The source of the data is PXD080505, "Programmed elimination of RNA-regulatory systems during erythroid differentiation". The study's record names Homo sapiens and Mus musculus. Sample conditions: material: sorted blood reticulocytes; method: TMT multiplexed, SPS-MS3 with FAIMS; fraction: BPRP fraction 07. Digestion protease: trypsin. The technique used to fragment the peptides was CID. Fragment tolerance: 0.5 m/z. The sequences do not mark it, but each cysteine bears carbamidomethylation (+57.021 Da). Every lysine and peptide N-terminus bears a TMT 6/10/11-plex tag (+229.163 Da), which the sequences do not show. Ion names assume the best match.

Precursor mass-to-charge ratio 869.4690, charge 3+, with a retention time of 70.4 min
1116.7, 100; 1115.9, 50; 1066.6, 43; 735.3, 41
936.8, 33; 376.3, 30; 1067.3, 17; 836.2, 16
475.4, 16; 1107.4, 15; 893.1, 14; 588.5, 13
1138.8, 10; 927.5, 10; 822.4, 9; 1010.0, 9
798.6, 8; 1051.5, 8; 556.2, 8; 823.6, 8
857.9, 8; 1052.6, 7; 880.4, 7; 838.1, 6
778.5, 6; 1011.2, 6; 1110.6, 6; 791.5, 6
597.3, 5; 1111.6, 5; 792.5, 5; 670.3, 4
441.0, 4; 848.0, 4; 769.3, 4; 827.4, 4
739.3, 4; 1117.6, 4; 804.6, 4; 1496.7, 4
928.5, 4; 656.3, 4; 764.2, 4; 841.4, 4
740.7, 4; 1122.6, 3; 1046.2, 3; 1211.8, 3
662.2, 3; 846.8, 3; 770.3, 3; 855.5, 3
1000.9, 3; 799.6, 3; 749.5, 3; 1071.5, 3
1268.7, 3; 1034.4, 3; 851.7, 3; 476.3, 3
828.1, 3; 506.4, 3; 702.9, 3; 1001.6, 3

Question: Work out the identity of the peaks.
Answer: 376.3 y1; 475.4 y2; 588.5 y3; 822.4 y5; 1051.5 y7; 1138.8 y8; 1496.7 y11; 798.6 y12(2+); 880.4 b6; 506.4 b7(2+); 1110.6 b8; 556.2 b8(2+); 1211.8 b9; 778.5 b12(2+); 836.2 b13(2+); 893.1 b14(2+); 1010.0 b16(2+); 1066.6 b17(2+); 1115.9 b18(2+); 804.6 y5-H2O; 927.5 b15-H2O(2+); 1107.4 b18-H2O(2+); 735.3 b11(2+) or y4; 936.8 y6 or b15(2+); 476.3 y2 13C; 1052.6 y7 13C; 1111.6 b8 13C

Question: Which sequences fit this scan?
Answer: LHDSVVMVTQESDNSFLVK
Match confidence: secure
Close rivals: -

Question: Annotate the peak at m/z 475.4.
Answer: Assignment for m/z 475.4: y2, i.e. the last 2 residues (VK), charge 1+.

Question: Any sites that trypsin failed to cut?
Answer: No missed sites.

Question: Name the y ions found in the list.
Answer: y1, y2, y3, y5, y7, y8, y11 and y12.

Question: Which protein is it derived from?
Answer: Adipose-secreted signaling protein (Adissp, Q9D1K7, Mus musculus), residues 36 to 54.